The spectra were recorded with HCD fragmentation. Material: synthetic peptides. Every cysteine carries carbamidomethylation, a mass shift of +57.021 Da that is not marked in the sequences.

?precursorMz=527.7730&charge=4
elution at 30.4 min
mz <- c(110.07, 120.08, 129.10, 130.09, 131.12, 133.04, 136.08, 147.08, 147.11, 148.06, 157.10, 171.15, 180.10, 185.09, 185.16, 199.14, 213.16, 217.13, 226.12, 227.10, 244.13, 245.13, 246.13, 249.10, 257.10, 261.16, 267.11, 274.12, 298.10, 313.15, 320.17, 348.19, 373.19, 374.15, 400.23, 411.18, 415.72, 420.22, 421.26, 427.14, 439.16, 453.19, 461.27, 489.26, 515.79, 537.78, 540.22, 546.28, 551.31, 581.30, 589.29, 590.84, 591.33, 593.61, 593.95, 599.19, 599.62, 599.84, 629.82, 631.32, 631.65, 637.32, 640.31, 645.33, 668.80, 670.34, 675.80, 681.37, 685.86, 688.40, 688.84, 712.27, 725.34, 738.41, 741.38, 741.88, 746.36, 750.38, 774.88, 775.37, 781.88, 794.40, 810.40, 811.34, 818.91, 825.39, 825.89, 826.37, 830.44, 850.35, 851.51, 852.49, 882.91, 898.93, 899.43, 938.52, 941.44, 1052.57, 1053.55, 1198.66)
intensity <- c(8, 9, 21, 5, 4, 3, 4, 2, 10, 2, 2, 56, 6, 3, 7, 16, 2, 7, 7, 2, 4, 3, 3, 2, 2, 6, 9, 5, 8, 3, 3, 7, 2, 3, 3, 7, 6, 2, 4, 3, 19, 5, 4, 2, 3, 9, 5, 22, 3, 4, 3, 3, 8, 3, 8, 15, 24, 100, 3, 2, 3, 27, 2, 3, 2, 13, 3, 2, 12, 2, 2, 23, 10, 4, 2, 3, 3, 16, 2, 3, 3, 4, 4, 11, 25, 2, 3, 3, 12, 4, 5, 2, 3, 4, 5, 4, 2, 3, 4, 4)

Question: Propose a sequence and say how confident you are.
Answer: VVICHEGDPAWRGAVLSNK
Confidence: almost certain, 99%

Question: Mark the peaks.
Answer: 599.84 -> y11++; 171.15 -> a2; 637.32 -> y17+++; 818.91 -> y15++; 599.62 -> y16+++; 546.28 -> y15+++; 129.10 -> y1-H2O; 439.16 -> internal-HEGD; 750.38 -> y14++; 199.14 -> b2; 670.34 -> y18+++; 685.86 -> y13++; 147.11 -> y1; 267.11 -> internal-HE; 591.33 -> y11-NH3++; 298.10 -> internal-CH; 110.07 -> immonium H; 348.19 -> y3; 185.16 -> internal-VI-CO; 411.18 -> internal-ICH; 261.16 -> y2; 899.43 -> y16++ iso1; 274.12 -> internal-IC; 130.09 -> y1-NH3; 898.93 -> y16++; 810.40 -> y15-NH3++; 1198.66 -> y11; 244.13 -> y2-NH3; 461.27 -> y4; 400.23 -> y11+++; 590.84 -> y11-H2O++; 427.14 -> internal-CHE; 515.79 -> y9++; 133.04 -> immonium C(cam); 246.13 -> internal-IC-CO; 551.31 -> y10++; 741.88 -> y14-H2O++ iso1; 249.10 -> internal-HE-H2O; 741.38 -> y14-H2O++; 213.16 -> internal-VI; 373.19 -> internal-VIC; 688.40 -> y7; 774.88 -> b14++

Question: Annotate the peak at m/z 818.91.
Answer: The ion y15++ gives the peak at m/z 818.91; it corresponds to the last 15 residues (HEGDPAWRGAVLSNK), charge 2+.

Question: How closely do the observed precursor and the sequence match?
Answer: Error in ppm: -0.2 (calculated m/z 527.7731).